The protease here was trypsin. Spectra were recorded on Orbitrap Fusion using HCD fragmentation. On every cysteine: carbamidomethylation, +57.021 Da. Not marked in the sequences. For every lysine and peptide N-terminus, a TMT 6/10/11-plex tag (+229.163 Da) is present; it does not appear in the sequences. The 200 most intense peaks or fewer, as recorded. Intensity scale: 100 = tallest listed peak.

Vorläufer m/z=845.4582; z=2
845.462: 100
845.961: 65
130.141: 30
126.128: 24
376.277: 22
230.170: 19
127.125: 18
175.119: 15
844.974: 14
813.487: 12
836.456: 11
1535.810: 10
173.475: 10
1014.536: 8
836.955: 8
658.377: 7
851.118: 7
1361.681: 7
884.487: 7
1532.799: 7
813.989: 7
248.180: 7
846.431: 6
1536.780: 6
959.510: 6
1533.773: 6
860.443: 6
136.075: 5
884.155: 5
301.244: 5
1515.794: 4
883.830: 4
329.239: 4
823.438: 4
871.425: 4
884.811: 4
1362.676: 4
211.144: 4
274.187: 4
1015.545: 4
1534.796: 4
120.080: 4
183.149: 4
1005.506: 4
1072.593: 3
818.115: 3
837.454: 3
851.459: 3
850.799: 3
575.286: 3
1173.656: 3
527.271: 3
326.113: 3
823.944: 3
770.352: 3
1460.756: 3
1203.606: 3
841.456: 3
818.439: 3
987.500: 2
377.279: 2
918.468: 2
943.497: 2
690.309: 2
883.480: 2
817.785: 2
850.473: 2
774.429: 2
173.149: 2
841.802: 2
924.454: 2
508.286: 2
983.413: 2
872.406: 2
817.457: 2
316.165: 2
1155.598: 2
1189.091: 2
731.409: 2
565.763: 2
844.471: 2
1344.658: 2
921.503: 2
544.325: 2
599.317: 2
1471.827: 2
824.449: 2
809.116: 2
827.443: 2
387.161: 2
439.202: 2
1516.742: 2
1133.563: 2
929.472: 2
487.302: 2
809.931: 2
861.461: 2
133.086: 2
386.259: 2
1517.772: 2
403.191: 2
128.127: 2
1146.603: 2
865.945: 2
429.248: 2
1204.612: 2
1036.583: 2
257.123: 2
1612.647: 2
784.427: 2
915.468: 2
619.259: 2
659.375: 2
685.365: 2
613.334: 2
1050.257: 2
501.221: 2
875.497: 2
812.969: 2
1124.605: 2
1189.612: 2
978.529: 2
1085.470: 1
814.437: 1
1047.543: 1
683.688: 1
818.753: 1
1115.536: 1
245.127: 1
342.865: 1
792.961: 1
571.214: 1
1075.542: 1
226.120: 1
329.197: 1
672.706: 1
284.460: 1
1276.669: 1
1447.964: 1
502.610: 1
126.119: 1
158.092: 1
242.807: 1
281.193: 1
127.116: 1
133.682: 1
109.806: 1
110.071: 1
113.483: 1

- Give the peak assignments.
  126.119: tag reporter | 126.128: tag reporter | 127.125: tag reporter | 128.127: tag reporter | 130.141: tag reporter | 158.092: y1-NH3 | 175.119: y1 | 230.170: intact tag | 301.244: a1 | 329.239: b1 | 386.259: b2 | 387.161: y3-NH3 | 487.302: b3 | 544.325: b4 | 658.377: b5 | 659.375: b5 iso1 | 731.409: y6 | 836.456: precursor-H2O²⁺ | 836.955: precursor-H2O²⁺ iso1 | 837.454: precursor-H2O²⁺ iso2 | 845.462: precursor²⁺ | 845.961: precursor²⁺ iso1 | 860.443: b6 | 959.510: b7 | 1014.536: y8-H2O | 1015.545: y8-H2O iso1 | 1072.593: b8 | 1146.603: y9 | 1173.656: b9 | 1203.606: y10 | 1204.612: y10 iso1 | 1344.658: y12-NH3 | 1361.681: y12 | 1362.676: y12 iso1 | 1515.794: b12

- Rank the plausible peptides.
  VGTGNW(ox)VITLNDR
Confidence: highly likely, 90%
Other contenders: none in contention

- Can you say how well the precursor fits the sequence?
  Theoretical m/z = 845.4597, thus error = -1.8 ppm.